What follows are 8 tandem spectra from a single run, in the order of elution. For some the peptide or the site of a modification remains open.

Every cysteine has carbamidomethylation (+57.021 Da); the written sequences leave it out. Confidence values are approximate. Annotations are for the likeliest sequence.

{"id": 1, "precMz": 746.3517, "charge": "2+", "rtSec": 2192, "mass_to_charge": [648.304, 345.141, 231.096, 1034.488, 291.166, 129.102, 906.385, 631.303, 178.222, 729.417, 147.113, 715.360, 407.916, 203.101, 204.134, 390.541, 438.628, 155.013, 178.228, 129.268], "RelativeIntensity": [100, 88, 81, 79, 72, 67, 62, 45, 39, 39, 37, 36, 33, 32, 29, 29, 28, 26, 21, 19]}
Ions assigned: {"648.30": "y6", "345.14": "b3", "231.10": "b2", "1034.49": "y9", "291.17": "y3", "129.10": "y1-H2O", "906.39": "y8", "631.30": "y11++", "147.11": "y1", "715.36": "b6", "203.10": "a2", "204.13": "y2"}
Top hit: TENLKEEPMESGK
Estimated confidence: 99%
Close rivals: -

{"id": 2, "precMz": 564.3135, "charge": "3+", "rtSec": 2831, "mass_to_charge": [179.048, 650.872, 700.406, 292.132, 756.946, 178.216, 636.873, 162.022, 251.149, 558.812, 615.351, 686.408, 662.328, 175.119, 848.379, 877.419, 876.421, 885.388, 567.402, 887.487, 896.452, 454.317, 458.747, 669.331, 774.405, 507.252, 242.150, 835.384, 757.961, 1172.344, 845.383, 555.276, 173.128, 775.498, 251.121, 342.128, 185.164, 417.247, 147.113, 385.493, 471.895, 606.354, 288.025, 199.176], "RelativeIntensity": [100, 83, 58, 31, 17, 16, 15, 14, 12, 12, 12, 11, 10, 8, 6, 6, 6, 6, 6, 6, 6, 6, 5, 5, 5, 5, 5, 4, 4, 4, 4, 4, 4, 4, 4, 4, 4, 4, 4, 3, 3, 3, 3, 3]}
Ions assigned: {"179.05": "y1", "650.87": "b12++", "700.41": "b13++", "292.13": "y2", "756.95": "b14++", "558.81": "b10++", "615.35": "b11++", "775.50": "b7", "342.13": "internal PED", "606.35": "b11-H2O++"}
Top hit: RKPKPPAPEDLAVIC
Estimated confidence: 90%
Close rivals: -

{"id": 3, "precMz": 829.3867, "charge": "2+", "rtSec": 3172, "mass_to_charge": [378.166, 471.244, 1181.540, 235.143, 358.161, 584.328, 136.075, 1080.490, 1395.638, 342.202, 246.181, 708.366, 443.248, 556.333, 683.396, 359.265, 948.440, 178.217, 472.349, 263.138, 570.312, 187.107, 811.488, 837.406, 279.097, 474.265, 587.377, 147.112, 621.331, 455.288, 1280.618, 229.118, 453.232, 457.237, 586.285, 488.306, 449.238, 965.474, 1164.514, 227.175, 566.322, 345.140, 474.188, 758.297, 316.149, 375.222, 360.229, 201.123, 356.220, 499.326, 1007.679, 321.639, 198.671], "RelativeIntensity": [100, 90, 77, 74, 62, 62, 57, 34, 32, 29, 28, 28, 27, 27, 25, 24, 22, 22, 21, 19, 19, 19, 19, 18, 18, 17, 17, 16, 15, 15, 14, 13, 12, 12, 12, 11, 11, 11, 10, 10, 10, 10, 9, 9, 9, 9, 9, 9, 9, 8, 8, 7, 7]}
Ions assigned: {"378.17": "b3", "1181.54": "y10", "235.14": "a2", "136.08": "immonium Y", "1080.49": "y9", "1395.64": "y12", "246.18": "y2", "708.37": "y6", "948.44": "y8-NH3", "263.14": "b2", "837.41": "y7", "279.10": "internal YD", "474.27": "y4", "147.11": "y1", "621.33": "y5", "1280.62": "y11", "457.24": "y4-NH3", "965.47": "y8", "1164.51": "y10-NH3", "345.14": "internal TDQ", "316.15": "internal DVT", "360.23": "y3", "201.12": "internal VT"}
Top hit: VYDVTDQESFNNVK
Estimated confidence: 99%
Close rivals: -

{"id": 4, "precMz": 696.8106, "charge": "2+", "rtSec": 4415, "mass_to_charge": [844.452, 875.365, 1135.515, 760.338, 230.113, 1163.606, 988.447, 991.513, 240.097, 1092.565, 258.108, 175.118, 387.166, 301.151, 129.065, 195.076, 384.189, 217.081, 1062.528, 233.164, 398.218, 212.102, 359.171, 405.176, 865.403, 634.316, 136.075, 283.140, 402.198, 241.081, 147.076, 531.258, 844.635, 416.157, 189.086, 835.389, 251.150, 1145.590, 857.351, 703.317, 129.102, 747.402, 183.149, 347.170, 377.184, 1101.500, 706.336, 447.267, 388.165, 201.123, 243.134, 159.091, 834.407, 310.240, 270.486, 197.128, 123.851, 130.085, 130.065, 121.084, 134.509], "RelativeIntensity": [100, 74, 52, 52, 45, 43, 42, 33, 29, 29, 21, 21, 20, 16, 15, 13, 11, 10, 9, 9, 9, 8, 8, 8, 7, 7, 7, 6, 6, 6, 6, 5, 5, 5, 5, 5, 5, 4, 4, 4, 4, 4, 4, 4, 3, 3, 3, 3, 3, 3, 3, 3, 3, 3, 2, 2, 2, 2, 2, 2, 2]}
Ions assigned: {"875.37": "y8", "1135.52": "y10", "760.34": "y7", "230.11": "a2", "988.45": "y9", "240.10": "b2-H2O", "258.11": "b2", "175.12": "y1", "387.17": "b3-H2O", "405.18": "b3", "241.08": "b2-NH3", "416.16": "internal GDGW", "857.35": "y8-H2O", "703.32": "y6", "377.18": "a3", "159.09": "immonium W"}
Top hit: EQFLDGDGWT[-18.0106]SR
Estimated confidence: 45%
Close rivals: EQFLDGDGWTS[-18.0106]R 35%; EQFLDGD[-18.0106]GWTSR 10%

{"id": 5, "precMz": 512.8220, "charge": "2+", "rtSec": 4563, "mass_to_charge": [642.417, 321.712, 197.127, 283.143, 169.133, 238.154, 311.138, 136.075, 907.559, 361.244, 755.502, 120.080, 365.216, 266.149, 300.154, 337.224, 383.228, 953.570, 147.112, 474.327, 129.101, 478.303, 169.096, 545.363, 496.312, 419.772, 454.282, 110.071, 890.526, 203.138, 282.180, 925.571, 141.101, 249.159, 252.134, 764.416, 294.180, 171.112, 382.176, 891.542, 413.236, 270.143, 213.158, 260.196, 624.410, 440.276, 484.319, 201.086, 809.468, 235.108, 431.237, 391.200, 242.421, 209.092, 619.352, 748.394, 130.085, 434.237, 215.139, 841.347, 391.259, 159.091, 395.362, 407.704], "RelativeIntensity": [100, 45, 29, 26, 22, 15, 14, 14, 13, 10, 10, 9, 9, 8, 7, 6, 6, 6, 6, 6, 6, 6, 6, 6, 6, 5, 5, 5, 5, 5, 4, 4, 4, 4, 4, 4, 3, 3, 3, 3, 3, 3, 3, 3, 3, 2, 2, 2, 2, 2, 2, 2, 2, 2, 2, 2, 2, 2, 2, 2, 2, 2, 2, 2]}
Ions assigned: {"642.42": "y6", "321.71": "y6++", "197.13": "internal T[-18.0106]L", "169.13": "internal T[-18.0106]L-CO", "907.56": "y9-H2O", "361.24": "y3", "755.50": "y7", "365.22": "b4-H2O", "383.23": "b4", "147.11": "y1", "474.33": "y4", "129.10": "y1-H2O", "169.10": "b2-H2O", "545.36": "y5", "496.31": "internal PAITL", "419.77": "y8++", "454.28": "y9-H2O++", "282.18": "internal LPA", "925.57": "y9", "252.13": "b3-H2O", "294.18": "internal T[-18.0106]LP", "270.14": "b3", "260.20": "y2", "624.41": "y6-H2O", "130.09": "y1-NH3", "215.14": "internal IT"}
Top hit: VST[-18.0106]LPAITLK
Estimated confidence: 55%
Close rivals: VS[-18.0106]TLPAITLK 35%

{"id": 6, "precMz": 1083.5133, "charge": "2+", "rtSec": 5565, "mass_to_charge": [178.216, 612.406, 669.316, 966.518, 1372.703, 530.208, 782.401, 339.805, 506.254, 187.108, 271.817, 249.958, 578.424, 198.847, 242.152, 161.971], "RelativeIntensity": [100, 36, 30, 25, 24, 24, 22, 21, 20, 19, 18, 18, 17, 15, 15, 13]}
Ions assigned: {"669.32": "y6", "966.52": "y9", "782.40": "y7", "506.25": "y5", "187.11": "b2"}
Top hit: SVVETDYDQYALLYSQGSK
Estimated confidence: 90%
Close rivals: -

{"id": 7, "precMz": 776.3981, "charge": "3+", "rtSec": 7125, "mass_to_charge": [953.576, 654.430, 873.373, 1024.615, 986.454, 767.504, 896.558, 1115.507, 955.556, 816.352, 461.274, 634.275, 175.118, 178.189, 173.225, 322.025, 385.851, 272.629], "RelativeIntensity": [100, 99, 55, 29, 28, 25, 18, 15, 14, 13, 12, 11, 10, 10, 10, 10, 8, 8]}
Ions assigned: {"953.58": "y9", "654.43": "y6", "873.37": "b8", "1024.62": "y10", "986.45": "b9", "767.50": "y7", "896.56": "y8", "1115.51": "b10", "816.35": "b7", "175.12": "y1"}
Top hit: SHELSDFGLESTAGEIPVVAIR
Estimated confidence: 90%
Close rivals: -

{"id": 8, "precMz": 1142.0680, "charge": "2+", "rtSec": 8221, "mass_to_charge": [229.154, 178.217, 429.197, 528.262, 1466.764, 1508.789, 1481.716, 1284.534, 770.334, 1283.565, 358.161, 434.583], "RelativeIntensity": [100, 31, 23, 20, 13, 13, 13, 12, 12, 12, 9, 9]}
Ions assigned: {"229.15": "y2", "429.20": "b4", "528.26": "b5", "1481.72": "b13", "358.16": "b3"}
Top hit: EVEAVIPDHCIFASNTSALPI
Estimated confidence: 90%
Close rivals: -

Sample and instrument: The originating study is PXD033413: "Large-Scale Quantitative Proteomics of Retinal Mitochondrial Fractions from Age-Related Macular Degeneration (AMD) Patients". The biological material was derived from Homo sapiens. Sample details: material: retinal pigment epithelium, organelle-enriched fraction; clinical group: no AMD (Minnesota Grading System stage 1). The peptides result from digestion with trypsin. MS used: Orbitrap Fusion Lumos.